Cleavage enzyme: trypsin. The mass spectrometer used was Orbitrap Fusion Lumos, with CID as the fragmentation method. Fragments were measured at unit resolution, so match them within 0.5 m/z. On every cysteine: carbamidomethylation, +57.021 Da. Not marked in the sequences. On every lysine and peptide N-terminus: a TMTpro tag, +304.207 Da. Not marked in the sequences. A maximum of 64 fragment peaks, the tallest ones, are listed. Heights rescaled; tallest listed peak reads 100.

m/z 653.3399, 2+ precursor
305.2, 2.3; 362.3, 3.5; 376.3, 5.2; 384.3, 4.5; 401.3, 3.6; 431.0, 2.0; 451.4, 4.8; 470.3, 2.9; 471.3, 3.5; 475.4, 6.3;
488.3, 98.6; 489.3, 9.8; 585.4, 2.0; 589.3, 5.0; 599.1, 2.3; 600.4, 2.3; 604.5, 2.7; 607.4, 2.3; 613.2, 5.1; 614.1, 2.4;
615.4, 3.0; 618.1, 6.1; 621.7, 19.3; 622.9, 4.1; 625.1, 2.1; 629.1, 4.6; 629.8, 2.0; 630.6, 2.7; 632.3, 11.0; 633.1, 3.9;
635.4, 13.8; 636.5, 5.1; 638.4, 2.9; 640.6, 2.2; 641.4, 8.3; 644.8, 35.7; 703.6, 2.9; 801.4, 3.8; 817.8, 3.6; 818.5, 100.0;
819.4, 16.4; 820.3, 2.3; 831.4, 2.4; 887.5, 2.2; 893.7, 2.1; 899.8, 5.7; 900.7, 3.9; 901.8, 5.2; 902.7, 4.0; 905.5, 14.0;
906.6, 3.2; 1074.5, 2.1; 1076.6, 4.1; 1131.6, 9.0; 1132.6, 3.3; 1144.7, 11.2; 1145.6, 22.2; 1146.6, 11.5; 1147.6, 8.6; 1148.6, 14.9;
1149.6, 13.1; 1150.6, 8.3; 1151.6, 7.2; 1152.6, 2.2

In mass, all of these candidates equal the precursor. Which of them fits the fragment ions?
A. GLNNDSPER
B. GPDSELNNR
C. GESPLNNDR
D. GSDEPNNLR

A, GLNNDSPER.

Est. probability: 99%
Matched peaks:
m/z 362.3: b1
m/z 384.3: y3-NH3
m/z 401.3: y3
m/z 470.3: y4-H2O
m/z 471.3: y4-NH3
m/z 475.4: b2
m/z 488.3: y4
m/z 489.3: y4 isotope
m/z 585.4: y5-H2O
m/z 589.3: b3
m/z 644.8: precursor-H2O++
m/z 801.4: b5-NH3
m/z 818.5: b5
m/z 819.4: b5 isotope
m/z 831.4: y7
m/z 887.5: b6-H2O
m/z 905.5: b6
m/z 906.6: b6 isotope
m/z 1131.6: b8
m/z 1132.6: b8 isotope